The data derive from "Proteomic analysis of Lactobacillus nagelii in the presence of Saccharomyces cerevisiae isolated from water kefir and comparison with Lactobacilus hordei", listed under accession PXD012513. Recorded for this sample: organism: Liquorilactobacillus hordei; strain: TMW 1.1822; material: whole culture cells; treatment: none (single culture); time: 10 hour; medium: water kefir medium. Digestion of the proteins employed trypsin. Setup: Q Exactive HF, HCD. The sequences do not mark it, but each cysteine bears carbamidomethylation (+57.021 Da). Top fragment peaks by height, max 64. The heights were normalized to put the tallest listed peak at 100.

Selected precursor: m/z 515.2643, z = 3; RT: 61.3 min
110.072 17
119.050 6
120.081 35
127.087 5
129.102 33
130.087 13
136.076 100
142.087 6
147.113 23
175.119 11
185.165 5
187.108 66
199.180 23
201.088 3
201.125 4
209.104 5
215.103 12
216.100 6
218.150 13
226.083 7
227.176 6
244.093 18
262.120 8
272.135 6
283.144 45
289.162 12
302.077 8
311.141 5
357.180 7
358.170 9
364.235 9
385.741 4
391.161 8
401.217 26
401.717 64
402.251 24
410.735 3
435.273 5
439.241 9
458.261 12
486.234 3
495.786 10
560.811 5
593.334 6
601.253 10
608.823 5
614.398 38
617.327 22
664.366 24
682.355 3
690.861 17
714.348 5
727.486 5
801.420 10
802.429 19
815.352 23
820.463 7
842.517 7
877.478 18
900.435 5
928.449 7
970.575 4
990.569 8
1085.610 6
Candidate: YFNELGPDKYVAK
Estimated confidence: 0.99
Modified residues: none
Formula: C73H106N16O21
Theoretical neutral mass: 1542.7718 Da
Mass error: -0.5 ppm
Matched intensity: 41%
Bonds covered: 7 of 12
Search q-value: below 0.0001
Protein: protein-glutamate O-methyltransferase (BSQ49_10890, A0A3Q8CTK3)
Protein's organism: Liquorilactobacillus hordei
Neutral mass: 1542.771 Da
Order taken from the database: N3-E4, P7-V11
Fragment matches:
imm Y: 136.08
a2: 283.14
imm F: 120.08
y1-H2O: 129.10
y1: 147.11
y11^2: 617.33
y8: 877.48
y12^2: 690.86
y2: 218.15
y1-NH3: 130.09
y9^2: 495.79
y8^2: 439.24
internal FNE: 391.16
y9: 990.57
y7: 820.46
internal NEL: 357.18
b2: 311.14
y11-NH3^2: 608.82
y2-NH3: 201.13
y7^2: 410.74
y12-NH3^2: 682.36
Likely also present: LLHAIFGEK, charge 2, m/z 514.30; its peaks: b2 227.18, b3 364.24, b4 435.27, y6 664.37, y7 801.42